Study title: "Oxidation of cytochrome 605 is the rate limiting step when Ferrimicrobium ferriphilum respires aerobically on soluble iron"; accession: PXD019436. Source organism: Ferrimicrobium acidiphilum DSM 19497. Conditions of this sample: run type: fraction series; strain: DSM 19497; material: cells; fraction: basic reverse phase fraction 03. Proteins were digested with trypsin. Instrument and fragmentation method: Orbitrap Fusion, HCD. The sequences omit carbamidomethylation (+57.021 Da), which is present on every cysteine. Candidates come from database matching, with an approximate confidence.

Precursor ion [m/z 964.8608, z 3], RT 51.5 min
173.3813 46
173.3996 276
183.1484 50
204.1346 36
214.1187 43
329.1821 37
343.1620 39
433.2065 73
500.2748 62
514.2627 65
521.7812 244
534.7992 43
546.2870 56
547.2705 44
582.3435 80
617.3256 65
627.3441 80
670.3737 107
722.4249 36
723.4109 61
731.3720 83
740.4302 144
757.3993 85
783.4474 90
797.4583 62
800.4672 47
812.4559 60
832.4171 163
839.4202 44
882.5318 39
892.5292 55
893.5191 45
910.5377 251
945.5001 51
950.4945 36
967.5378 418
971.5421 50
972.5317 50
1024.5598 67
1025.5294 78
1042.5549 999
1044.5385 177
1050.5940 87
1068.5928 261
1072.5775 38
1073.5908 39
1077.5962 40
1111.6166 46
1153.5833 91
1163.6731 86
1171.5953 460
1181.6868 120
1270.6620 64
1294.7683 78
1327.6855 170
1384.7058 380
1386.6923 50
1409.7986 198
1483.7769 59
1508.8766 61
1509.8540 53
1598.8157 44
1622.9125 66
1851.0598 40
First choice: LGQSQLLGLGTILDVGGVQ[+0.9840]PLTNALNDGK (0.99)
Elemental formula: C126H214N34O43; Mass error: +0.1 ppm; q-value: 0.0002; Protein: D-alanyl-D-alanine carboxypeptidase (FEAC_08450, A0A0D8FWD0); Location: 289-317; Organism: Ferrimicrobium acidiphilum; Precursor neutral mass: 2891.561 Da; Order taken from the database: L1-Q5, G10-T11, N26-D27, G28-K29
Fragment annotation: y2 (204.1346), internal VGG (214.1187), internal SQL (329.1821), internal LND (343.1620), y4 (433.2065), b5 (514.2627), y10^2 (521.7812), y5 (546.2870), y6 (617.3256), b6 (627.3441), b7-18 (722.4249), b7-17 (723.4109), y7 (731.3720), b7 (740.4302), b8 (797.4583), y8 (832.4171), b9-18 (892.5292), b9-17 (893.5191), b9 (910.5377), y9 (945.5001), y10-17 (1025.5294), y10 (1042.5549), b11-18 (1050.5940), b11 (1068.5928), y11-18 (1153.5833), b12-18 (1163.6731), y11 (1171.5953), b12 (1181.6868), y12 (1270.6620), b13 (1294.7683), y13 (1327.6855), y14 (1384.7058), b14 (1409.7986), y15 (1483.7769), b15 (1508.8766), y16 (1598.8157), b17 (1622.9125)